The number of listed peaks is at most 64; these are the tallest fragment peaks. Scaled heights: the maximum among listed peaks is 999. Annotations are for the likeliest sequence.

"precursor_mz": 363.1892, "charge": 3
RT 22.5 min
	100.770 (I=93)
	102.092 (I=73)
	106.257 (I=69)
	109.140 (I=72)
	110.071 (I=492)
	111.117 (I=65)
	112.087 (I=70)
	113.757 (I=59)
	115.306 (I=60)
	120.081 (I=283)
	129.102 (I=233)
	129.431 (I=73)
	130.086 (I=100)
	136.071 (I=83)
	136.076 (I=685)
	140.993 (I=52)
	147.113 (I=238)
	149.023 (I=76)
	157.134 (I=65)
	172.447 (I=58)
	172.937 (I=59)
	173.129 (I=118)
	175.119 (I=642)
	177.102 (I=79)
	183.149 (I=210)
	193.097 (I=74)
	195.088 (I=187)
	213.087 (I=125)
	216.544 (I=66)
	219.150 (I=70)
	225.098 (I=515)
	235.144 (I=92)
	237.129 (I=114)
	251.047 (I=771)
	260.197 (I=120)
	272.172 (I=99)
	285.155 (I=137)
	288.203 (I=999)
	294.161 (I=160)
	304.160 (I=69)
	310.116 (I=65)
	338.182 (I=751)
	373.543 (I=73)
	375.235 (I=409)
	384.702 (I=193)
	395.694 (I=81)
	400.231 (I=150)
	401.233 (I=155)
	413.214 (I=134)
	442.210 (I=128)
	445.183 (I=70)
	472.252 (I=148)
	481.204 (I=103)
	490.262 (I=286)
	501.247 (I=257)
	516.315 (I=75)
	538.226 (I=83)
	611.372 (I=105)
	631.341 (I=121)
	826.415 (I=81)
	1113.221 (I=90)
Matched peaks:
m/z 175.119: y_1
m/z 288.203: y_2
m/z 375.235: y_3
m/z 490.262: y_4
m/z 294.161: y_5 2+
m/z 225.098: b_2
m/z 338.182: b_3
m/z 501.247: b_4
m/z 472.252: y_4-H2O
m/z 285.155: y_5-H2O 2+
m/z 213.087: internal-PD
m/z 110.071: imm H
m/z 112.087: imm R-NH3
m/z 136.076: imm Y
Call: SHLYPDSLR, 99%
Monoisotopic mass: 1086.5458 Da | Error: -0.0 ppm | Backbone bonds with an ion: 7 of 8 | Protein's organism: Mycobacterium tuberculosis | Order taken from the database: S1-H2

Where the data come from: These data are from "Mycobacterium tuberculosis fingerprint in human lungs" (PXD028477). Organisms in this study: Homo sapiens and Mycobacterium tuberculosis H37Rv. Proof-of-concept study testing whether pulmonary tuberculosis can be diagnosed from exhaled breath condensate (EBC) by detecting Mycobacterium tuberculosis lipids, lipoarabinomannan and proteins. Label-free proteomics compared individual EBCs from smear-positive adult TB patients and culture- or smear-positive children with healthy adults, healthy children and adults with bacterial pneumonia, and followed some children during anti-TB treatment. EBC lyophilised; 35 µg protein in 5% SDS, TCEP/chloroacetamide, S-Trap trypsin digestion; nanoLC C18 50 cm, 60 min gradient, Q Exactive HF-X DDA top12 HCD; Mascot search against human and M. tuberculosis H37Rv. Sample details: material: exhaled breath condensate; extract: total protein, trypsin digest. Protease for the digest: trypsin. Acquisition instrument: Q Exactive HF-X.